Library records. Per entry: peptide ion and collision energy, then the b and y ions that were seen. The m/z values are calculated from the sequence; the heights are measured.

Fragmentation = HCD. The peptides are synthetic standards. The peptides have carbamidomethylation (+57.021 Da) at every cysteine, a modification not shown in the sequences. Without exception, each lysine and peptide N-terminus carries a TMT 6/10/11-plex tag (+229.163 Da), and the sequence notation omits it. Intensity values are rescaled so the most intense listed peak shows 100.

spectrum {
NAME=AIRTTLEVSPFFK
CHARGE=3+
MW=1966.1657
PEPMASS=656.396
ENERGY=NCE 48
Mass | rel_int | assignment
285.700 | 14 | b3++
301.207 | 49 | b1
336.224 | 2 | b4++
376.276 | 100 | y1
384.236 | 2 | y4++
386.748 | 13 | b5++
414.291 | 35 | b2
443.290 | 12 | b6++
507.811 | 84 | b7++
523.344 | 96 | y2
557.345 | 12 | b8++
570.393 | 7 | b3
600.861 | 14 | b9++
649.388 | 4 | b10++
670.413 | 46 | y3
767.465 | 30 | y4
772.488 | 4 | b5
854.497 | 11 | y5
885.572 | 4 | b6
953.566 | 5 | y6
1014.615 | 25 | b7
1113.683 | 2 | b8
1200.715 | 3 | b9
}

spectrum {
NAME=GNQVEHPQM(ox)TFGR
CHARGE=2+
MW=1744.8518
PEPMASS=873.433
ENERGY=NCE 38
Mass | rel_int | assignment
175.119 | 18 | y1
232.140 | 8 | y2
287.192 | 13 | b1
379.209 | 26 | y3
401.235 | 26 | b2
447.735 | 9 | b6++
480.257 | 16 | y4
496.262 | 4 | b7++
529.293 | 55 | b3
560.291 | 20 | b8++
628.362 | 47 | b4
633.809 | 6 | b9++
757.404 | 100 | b5
852.403 | 12 | y7
894.463 | 79 | b6
989.462 | 11 | y8
991.516 | 4 | b7
1119.574 | 6 | b8
}

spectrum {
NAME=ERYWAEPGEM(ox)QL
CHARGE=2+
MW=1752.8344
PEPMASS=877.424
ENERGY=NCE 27
Mass | rel_int | assignment
260.160 | 9 | y2
359.213 | 8 | b1
407.196 | 14 | y3
515.314 | 5 | b2
532.772 | 10 | b6++
581.298 | 2 | b7++
593.260 | 2 | y5
674.330 | 34 | b9++
678.377 | 3 | b3
690.313 | 100 | y6
747.848 | 30 | b10++
811.877 | 62 | b11++
819.355 | 7 | y7
864.457 | 10 | b4
935.494 | 15 | b5
1064.536 | 83 | b6
1218.610 | 3 | b8
1347.653 | 10 | b9
1395.636 | 3 | y11
1494.688 | 3 | b10
}

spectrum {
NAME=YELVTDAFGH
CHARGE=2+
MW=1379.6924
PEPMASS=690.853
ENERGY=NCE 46
Mass | rel_int | assignment
156.077 | 100 | y1
213.098 | 40 | y2
360.167 | 4 | y3
393.234 | 25 | b1
431.204 | 2 | y4
522.276 | 98 | b2
635.360 | 74 | b3
734.429 | 26 | b4
835.476 | 7 | b5
950.503 | 48 | b6
1021.540 | 4 | b7
}

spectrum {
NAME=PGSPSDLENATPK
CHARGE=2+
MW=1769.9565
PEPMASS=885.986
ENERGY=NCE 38
Mass | rel_int | assignment
376.276 | 14 | y1
384.244 | 14 | b2
471.276 | 31 | b3
473.328 | 100 | y2
574.376 | 11 | y3
645.413 | 6 | y4
655.361 | 4 | b5
759.456 | 8 | y5
770.388 | 38 | b6
883.472 | 7 | b7
888.499 | 3 | y6
1001.583 | 7 | y7
1012.515 | 8 | b8
1126.558 | 9 | b9
1197.595 | 8 | b10
1298.643 | 7 | b11
1300.695 | 4 | y10
}

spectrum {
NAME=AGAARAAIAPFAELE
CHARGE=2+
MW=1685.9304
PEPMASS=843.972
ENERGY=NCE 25
Mass | rel_int | assignment
148.060 | 2 | y1
261.145 | 6 | y2
301.207 | 3 | b1
390.187 | 1 | y3
429.266 | 1 | b3
456.285 | 1 | b8++
461.224 | 1 | y4
491.803 | 6 | b9++
540.330 | 2 | b10++
613.864 | 6 | b11++
649.383 | 15 | b12++
656.404 | 1 | b5
705.345 | 17 | y6
713.904 | 85 | b13++
770.446 | 100 | b14++
776.383 | 9 | y7
798.478 | 2 | b7
911.562 | 8 | b8
982.600 | 14 | b9
1226.721 | 1 | b11
1297.758 | 2 | b12
1386.738 | 1 | y14
1426.800 | 2 | b13
}